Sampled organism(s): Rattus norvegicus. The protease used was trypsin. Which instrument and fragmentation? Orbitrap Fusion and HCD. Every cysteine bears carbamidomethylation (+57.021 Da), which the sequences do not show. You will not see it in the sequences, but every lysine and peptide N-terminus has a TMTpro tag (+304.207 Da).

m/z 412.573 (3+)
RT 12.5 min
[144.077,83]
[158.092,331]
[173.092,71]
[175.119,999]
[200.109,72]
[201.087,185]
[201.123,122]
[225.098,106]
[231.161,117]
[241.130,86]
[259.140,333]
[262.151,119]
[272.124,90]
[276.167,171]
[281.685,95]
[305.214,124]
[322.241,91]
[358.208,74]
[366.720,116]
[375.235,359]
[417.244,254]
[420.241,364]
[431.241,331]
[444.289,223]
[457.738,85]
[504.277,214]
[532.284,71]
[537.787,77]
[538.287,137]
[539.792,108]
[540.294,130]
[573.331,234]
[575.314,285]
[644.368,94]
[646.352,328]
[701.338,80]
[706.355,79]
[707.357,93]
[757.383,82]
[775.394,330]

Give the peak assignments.
y1+	175.119
y2+	276.167
y3+	375.235
y4+	504.277
y5+	575.314
y6+	646.352
y7+	775.394
b1++	231.161
b4++	366.720
b5++	431.241
y1-NH3+	158.092
y2-NH3+	259.140
y3-NH3+	358.208
y7-H2O+	757.383
b2-NH3+	573.331
b3-NH3+	644.368
internal-EA-CO	173.092
internal-EA	201.087
internal-VT	201.123
internal-EAA	272.124
cleaved tag	305.214

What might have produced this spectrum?
REAAEVTR, confident

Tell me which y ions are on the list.
y1, y2, y3, y4, y5, y6 and y7.

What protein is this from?
Cytoplasmic dynein 1 heavy chain 1 (Dync1h1, P38650), residues 3773 to 3780; it is shared, with other genes numbering 1.

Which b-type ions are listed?
b1, b4 and b5.